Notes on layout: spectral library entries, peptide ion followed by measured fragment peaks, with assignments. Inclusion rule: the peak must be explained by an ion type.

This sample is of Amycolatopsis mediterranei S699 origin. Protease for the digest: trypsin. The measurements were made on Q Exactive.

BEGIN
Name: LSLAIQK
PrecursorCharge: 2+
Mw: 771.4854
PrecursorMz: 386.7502
| m/z | intensidade | atribuição |
| :-: | :-: | :-: |
| 84.045 | 24 | Imm-Q-NH3 |
| 84.081 | 21 | Imm-K-NH3 |
| 86.097 | 1000 | Imm-L/I |
| 101.071 | 41 | Imm-Q |
| 129.102 | 35 | y1-H2O |
| 130.086 | 16 | y1-NH3 |
| 147.113 | 28 | y1 |
| 157.133 | 25 | LA-CO internal |
| 173.128 | 166 | a2 |
| 183.113 | 12 | b2-H2O |
| 185.128 | 39 | LA internal |
| 201.123 | 118 | b2 |
| 242.150 | 46 | IQ internal |
| 257.160 | 59 | y2-H2O |
| 258.144 | 94 | y2-NH3 |
| 272.160 | 76 | SLA internal |
| 275.171 | 113 | y2 |
| 296.196 | 19 | b3-H2O |
| 298.214 | 12 | LAI internal |
| 313.188 | 21 | AIQ internal |
| 459.292 | 123 | y4 |
| 572.375 | 120 | y5 |
| 641.398 | 12 | y6-H2O |
| 659.407 | 121 | y6 |
END
How sure: 0.99

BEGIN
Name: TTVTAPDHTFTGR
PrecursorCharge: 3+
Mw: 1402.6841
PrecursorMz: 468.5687
| m/z | intensidade | atribuição |
| :-: | :-: | :-: |
| 110.071 | 237 | Imm-H |
| 120.081 | 142 | Imm-F |
| 158.092 | 251 | y1-NH3 |
| 175.105 | 379 | a2 |
| 175.120 | 147 | y1 |
| 185.092 | 385 | b2-H2O |
| 203.102 | 297 | b2 |
| 232.140 | 303 | y2 |
| 284.158 | 167 | b3-H2O |
| 350.678 | 128 | y6-H2O^2 |
| 359.685 | 309 | y6^2 |
| 456.719 | 301 | y8-H2O^2 |
| 465.725 | 1000 | y8^2 |
| 480.256 | 231 | y4 |
| 501.241 | 364 | y9^2 |
| 551.767 | 214 | y10^2 |
| 581.304 | 359 | y5 |
| 601.299 | 107 | y11^2 |
| 718.360 | 342 | y6 |
| 833.393 | 186 | y7 |
| 930.441 | 497 | y8 |
END
How sure: 0.99

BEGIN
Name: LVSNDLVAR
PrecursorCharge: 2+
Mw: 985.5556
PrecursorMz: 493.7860
| m/z | intensidade | atribuição |
| :-: | :-: | :-: |
| 72.081 | 526 | Imm-V |
| 86.097 | 1000 | Imm-L/I |
| 175.119 | 125 | y1 |
| 185.165 | 982 | a2 |
| 213.160 | 192 | b2 |
| 246.156 | 72 | y2 |
| 317.110 | 35 | SND internal |
| 345.225 | 69 | y3 |
| 430.195 | 23 | SNDL internal |
| 458.307 | 91 | y4 |
| 687.377 | 30 | y6 |
| 774.409 | 416 | y7 |
END
How sure: 0.99

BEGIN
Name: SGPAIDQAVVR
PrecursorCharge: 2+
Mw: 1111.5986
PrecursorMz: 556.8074
| m/z | intensidade | atribuição |
| :-: | :-: | :-: |
| 84.045 | 63 | Imm-Q-NH3 |
| 86.097 | 335 | Imm-L/I |
| 101.071 | 84 | Imm-Q |
| 127.086 | 60 | GP-CO internal |
| 141.102 | 159 | PA-CO internal |
| 143.118 | 99 | AV-CO internal |
| 145.060 | 36 | b2 |
| 155.082 | 67 | GP internal |
| 158.091 | 22 | y1-NH3 |
| 169.097 | 321 | PA internal |
| 171.112 | 36 | AV internal |
| 175.119 | 255 | y1 |
| 224.102 | 39 | b3-H2O |
| 226.119 | 73 | GPA internal |
| 242.113 | 318 | b3 |
| 257.161 | 38 | y2-NH3 |
| 274.187 | 75 | y2 |
| 282.180 | 50 | PAI internal |
| 285.156 | 179 | a4 |
| 295.140 | 69 | b4-H2O |
| 313.150 | 305 | b4 |
| 373.252 | 66 | y3 |
| 397.208 | 71 | PAID internal |
| 398.239 | 120 | a5 |
| 426.232 | 60 | b5 |
| 444.292 | 137 | y4 |
| 484.779 | 548 | y9^2 |
| 547.805 | 39 | precursor-H2O^2 |
| 572.350 | 353 | y5 |
| 670.344 | 44 | y6-NH3 |
| 687.377 | 1000 | y6 |
| 800.461 | 677 | y7 |
| 871.497 | 382 | y8 |
| 968.545 | 80 | y9 |
END
How sure: 0.99

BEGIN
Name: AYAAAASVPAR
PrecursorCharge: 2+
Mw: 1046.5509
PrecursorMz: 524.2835
| m/z | intensidade | atribuição |
| :-: | :-: | :-: |
| 136.076 | 824 | Imm-Y |
| 175.119 | 192 | y1 |
| 197.128 | 138 | VP internal |
| 207.113 | 1000 | a2 |
| 214.118 | 111 | AAA internal |
| 235.108 | 870 | b2 |
| 306.145 | 646 | b3 |
| 343.207 | 135 | y3 |
| 529.304 | 616 | y5 |
| 600.346 | 888 | y6 |
| 671.383 | 844 | y7 |
| 742.420 | 705 | y8 |
| 813.459 | 858 | y9 |
END
How sure: 0.99

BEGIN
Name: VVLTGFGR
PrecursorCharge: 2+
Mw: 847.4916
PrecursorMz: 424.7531
| m/z | intensidade | atribuição |
| :-: | :-: | :-: |
| 72.081 | 1000 | Imm-V |
| 74.060 | 12 | Imm-T |
| 86.097 | 518 | Imm-L/I |
| 112.087 | 10 | Imm-R-NH3 |
| 120.081 | 49 | Imm-F |
| 158.092 | 13 | y1-NH3 |
| 171.149 | 871 | a2 |
| 175.119 | 94 | y1 |
| 185.165 | 46 | VL-CO internal |
| 187.144 | 59 | LT-CO internal |
| 197.129 | 15 | LT-H2O internal |
| 199.144 | 429 | b2 |
| 205.096 | 10 | GF internal |
| 213.159 | 13 | VL internal |
| 215.113 | 41 | y2-NH3 |
| 215.138 | 57 | LT internal |
| 232.138 | 11 | y2 |
| 362.181 | 10 | y3-NH3 |
| 379.206 | 12 | y3 |
| 436.231 | 208 | y4 |
| 537.278 | 233 | y5 |
| 632.344 | 25 | y6-H2O |
| 650.360 | 234 | y6 |
END
How sure: 0.99